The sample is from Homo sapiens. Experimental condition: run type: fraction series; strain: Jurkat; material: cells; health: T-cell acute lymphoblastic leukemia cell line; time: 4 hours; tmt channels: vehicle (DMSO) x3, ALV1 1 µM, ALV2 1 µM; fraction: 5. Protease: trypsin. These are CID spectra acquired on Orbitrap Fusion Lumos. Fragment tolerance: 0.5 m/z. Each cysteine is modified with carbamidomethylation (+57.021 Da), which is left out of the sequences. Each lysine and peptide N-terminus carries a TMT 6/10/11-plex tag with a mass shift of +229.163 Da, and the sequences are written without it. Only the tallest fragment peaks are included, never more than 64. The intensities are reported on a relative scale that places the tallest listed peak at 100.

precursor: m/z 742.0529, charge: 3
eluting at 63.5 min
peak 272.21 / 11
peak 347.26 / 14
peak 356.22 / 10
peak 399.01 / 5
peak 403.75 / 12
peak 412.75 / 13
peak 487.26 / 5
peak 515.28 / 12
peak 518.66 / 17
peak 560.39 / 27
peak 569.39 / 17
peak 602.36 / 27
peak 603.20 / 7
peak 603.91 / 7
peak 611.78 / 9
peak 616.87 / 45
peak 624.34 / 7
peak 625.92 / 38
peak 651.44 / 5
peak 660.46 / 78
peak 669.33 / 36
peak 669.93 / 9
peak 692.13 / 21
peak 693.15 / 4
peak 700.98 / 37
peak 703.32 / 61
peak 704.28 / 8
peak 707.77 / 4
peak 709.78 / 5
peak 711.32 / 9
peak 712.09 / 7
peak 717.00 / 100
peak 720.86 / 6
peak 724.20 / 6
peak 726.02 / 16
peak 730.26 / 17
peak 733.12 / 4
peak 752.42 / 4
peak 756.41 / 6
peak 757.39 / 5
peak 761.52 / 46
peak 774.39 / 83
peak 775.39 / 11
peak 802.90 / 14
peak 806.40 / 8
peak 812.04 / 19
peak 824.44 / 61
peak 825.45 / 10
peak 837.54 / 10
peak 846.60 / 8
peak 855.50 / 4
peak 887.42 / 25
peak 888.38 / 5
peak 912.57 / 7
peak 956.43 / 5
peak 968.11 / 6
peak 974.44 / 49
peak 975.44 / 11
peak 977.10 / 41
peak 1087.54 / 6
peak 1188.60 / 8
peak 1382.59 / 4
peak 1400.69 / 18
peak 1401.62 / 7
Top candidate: EQHSLPDTLSIATSNEPR (very high)
Mods: only the fixed ones
Formula: C91[13C]4H155N26[15N]O34
Calculated mass: 2223.1334 Da
Mass error: +1.5 ppm
Backbone bonds with an ion: 14 of 17
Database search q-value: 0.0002
Source protein: Zinc finger protein 507 (ZNF507, Q8TCN5)
Position in protein: 718-735
Organism: Homo sapiens
Precursor neutral mass: 2223.137 Da
Labelled peaks: y2 at 272.21, b4 2+ at 356.22, b5 2+ at 412.75, b2 at 487.26, y4 at 515.28, b7 2+ at 518.66, b8 2+ at 569.39, y5 at 602.36, y5 M+1 at 603.20, b9-H2O 2+ or y17-H2O 3+ at 616.87, b3 at 624.34, b9 2+ at 625.92, b10-H2O 2+ at 660.46, b10 2+ at 669.33, y13 2+ at 700.98, y6 at 703.32, y6 M+1 at 704.28, b4 at 711.32, b11-H2O 2+ at 717.00, b11 2+ at 726.02, b12-H2O 2+ at 752.42, y7-H2O at 756.41, b12 2+ at 761.52, y7 at 774.39, y7 M+1 at 775.39, b13-H2O 2+ at 802.90, b5-H2O at 806.40, b13 2+ at 812.04, b5 at 824.44, b5 M+1 at 825.45, b14-H2O 2+ at 846.60, b14 2+ at 855.50, y8 at 887.42, y8 M+1 at 888.38, b15 2+ at 912.57, y9-H2O at 956.43, b16-H2O 2+ at 968.11, y9 at 974.44, y9 M+1 at 975.44, b16 2+ at 977.10, y10 at 1087.54, y11 at 1188.60, y13-H2O at 1382.59, y13 at 1400.69, y13 M+1 at 1401.62